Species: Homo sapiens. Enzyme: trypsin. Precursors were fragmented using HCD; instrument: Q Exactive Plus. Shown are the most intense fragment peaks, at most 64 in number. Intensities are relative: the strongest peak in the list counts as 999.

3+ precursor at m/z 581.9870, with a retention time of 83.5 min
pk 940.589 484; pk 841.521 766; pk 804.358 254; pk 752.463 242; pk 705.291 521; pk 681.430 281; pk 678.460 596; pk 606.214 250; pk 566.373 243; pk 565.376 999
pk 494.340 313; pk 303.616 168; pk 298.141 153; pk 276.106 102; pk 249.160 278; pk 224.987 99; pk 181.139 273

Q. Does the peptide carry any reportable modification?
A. Yes; oxidation on M5 and a heavy SILAC label on R15.

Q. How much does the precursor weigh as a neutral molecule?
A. 1742.939 Da, which is the difference m/z − 1.00728 multiplied by 3.

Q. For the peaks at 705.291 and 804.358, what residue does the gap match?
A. Observed 99.067, residue mass 99.068, matched to valine (V).

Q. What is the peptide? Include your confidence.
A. TNDQM(+15.99)VVVYLASLIR(+6.02) (99%)

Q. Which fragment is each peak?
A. {"y(1)": 181.139, "y(4)": 494.340, "y(5)": 565.376, "b(5)": 606.214, "y(6)": 678.460, "b(6)": 705.291, "b(7)": 804.358, "y(7)": 841.521, "y(8)": 940.589}